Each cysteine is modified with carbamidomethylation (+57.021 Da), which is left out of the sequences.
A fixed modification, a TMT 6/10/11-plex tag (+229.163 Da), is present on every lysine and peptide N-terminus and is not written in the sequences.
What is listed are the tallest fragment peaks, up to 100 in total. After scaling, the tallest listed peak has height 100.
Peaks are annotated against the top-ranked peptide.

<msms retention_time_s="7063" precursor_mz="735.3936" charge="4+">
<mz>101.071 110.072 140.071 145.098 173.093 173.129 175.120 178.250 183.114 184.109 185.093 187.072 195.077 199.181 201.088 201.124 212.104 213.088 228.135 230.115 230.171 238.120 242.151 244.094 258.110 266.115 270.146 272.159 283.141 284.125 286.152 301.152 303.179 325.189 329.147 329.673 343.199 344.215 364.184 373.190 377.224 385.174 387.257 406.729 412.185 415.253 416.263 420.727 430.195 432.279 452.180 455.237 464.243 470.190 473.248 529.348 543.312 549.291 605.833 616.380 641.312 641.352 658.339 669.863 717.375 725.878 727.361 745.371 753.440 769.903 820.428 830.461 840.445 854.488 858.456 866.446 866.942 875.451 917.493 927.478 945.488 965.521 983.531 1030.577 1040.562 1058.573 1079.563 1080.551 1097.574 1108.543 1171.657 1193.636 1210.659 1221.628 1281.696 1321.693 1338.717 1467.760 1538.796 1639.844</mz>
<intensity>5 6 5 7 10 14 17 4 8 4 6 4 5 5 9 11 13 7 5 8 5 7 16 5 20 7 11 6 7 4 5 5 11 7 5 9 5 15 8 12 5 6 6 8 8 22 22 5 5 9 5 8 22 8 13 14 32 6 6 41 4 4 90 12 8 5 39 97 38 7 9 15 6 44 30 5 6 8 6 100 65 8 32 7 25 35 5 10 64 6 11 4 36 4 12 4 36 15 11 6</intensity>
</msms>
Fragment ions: 175.12 -> y1, 303.18 -> y2, 416.26 -> y3, 529.35 -> y4, 616.38 -> y5, 753.44 -> y6, 377.22 -> y6²⁺, 854.49 -> y7, 983.53 -> y8, 1097.57 -> y9, 549.29 -> y9²⁺, 1210.66 -> y10, 605.83 -> y10²⁺, 1281.70 -> y11, 641.35 -> y11²⁺, 1338.72 -> y12, 669.86 -> y12²⁺, 1467.76 -> y13, 1538.80 -> y14, 769.90 -> y14²⁺, 1639.84 -> y15, 820.43 -> y15²⁺, 344.22 -> b1, 415.25 -> b2, 543.31 -> b3, 658.34 -> b4, 745.37 -> b5, 858.46 -> b6, 945.49 -> b7, 1058.57 -> b8, 1171.66 -> b9, 286.15 -> y2-NH3, 965.52 -> y8-H2O, 1079.56 -> y9-H2O, 1080.55 -> y9-NH3, 1193.64 -> y10-NH3, 1321.69 -> y12-NH3, 725.88 -> y13-NH3²⁺, 875.45 -> y16-H2O²⁺, 641.31 -> b4-NH3, 727.36 -> b5-H2O, 840.45 -> b6-H2O, 927.48 -> b7-H2O, 1040.56 -> b8-H2O, 387.26 -> a2, 717.38 -> a5, 830.46 -> a6, 917.49 -> a7, 1030.58 -> a8, 145.10 -> internal TA-CO, 173.09 -> internal TA, 173.13 -> internal SI-CO, 183.11 -> internal SI-H2O, 187.07 -> internal EG, 201.09 -> internal AE, 201.12 -> internal SI, 212.10 -> internal QT-H2O, 228.14 -> internal LN, 230.12 -> internal QT, 242.15 -> internal IQ, 244.09 -> internal QD, 258.11 -> internal AEG, 283.14 -> internal QTA-H2O, 301.15 -> internal QTA, 325.19 -> internal IQT-H2O, 329.15 -> internal AEGA, 343.20 -> internal IQT, 430.20 -> internal QTAE, 101.07 -> Q immonium, 110.07 -> H immonium, 230.17 -> tag ion
Candidate: NAQDSISLIQTAEGALNETHSILQR - 99%
Molecular formula: C121[13C]4H209N36[15N]O44 | Monoisotopic mass: 2937.5359 Da | Intensity explained: 86% | Cleavages seen: 24 of 24 | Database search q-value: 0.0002 | Organism: Desulfitobacterium hafniense

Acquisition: The sample comes from Desulfitobacterium hafniense DCB-2. Recorded for this sample: strain: DCB-2; material: cells; extract: OFF-Gel peptide fraction; fraction: 02. Digest: trypsin. MS instrument: Orbitrap Fusion Lumos | fragmentation: HCD.